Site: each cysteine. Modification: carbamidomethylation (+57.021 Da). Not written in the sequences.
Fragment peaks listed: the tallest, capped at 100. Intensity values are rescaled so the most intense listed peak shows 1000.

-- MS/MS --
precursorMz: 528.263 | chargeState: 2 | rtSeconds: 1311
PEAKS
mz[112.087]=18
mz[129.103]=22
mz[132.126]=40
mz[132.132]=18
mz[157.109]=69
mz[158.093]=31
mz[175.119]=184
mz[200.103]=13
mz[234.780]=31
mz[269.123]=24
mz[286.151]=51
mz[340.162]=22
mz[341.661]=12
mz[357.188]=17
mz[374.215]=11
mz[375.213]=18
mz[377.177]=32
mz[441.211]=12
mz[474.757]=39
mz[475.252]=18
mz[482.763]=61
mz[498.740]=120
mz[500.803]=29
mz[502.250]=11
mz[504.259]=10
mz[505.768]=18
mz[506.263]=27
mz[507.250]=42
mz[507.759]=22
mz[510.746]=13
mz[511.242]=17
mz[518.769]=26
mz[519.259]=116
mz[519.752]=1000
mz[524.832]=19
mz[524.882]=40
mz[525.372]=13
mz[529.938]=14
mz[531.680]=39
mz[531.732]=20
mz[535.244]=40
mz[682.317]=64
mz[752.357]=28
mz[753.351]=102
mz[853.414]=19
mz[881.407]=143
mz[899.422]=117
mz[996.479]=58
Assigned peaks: {"175.119": "y1+", "374.215": "y3+", "752.357": "y6+", "899.422": "y7+", "375.213": "b3+", "535.244": "b4+", "682.317": "b5+", "341.661": "b5++", "753.351": "b6+", "377.177": "b6++", "881.407": "b7+", "441.211": "b7++", "157.109": "y1-H2O+", "158.093": "y1-NH3+", "286.151": "y2-NH3+", "357.188": "y3-NH3+", "504.259": "y4-NH3+", "507.250": "a4+", "853.414": "a7+", "519.259": "p-H2O++", "519.752": "p-NH3++", "200.103": "internal-AQ", "112.087": "Imm-R-NH3"}
Proposed peptide: RFACFAQR
Estimated confidence: very high, 99%
Share of listed intensity explained: 74% | Bond coverage: 7 of 7 | Neutral mass: 1054.511 Da | Order not shown by the fragments: none

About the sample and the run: Experimental condition: run type: standard. The peptide ions were fragmented by HCD. No biological sample was used; the peptides were synthesised.